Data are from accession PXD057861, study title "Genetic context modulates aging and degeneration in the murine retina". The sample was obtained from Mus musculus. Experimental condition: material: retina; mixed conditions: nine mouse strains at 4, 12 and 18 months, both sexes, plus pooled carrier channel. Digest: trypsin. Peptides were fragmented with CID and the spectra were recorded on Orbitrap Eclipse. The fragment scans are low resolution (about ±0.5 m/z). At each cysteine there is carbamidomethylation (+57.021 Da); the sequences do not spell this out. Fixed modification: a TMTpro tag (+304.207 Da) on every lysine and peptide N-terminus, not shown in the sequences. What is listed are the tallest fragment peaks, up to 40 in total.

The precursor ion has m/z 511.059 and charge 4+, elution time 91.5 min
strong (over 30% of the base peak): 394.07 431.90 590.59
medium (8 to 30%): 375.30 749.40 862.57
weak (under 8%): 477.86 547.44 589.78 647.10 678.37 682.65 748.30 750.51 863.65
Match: LEMALPQPVLHGK
Chance of being right: 0.90
PTMs: only the fixed ones | Calculated monoisotopic mass: 2040.2051 Da | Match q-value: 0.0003 | Source protein: Cyclic nucleotide-gated channel beta-1 (Cngb1, E1AZ71) | Position in protein: 290-302 | Organism: Mus musculus
Peak labels: 375.30 = b4++ | 394.07 = y8+++ | 431.90 = y9+++ or b5++ | 477.86 = y6++ | 547.44 = b2+ | 590.59 = y8++ | 647.10 = y9++ | 678.37 = b3+ | 682.65 = y10++ | 749.40 = b4+ | 750.51 = b4+ 13C | 862.57 = b5+ | 863.65 = b5+ 13C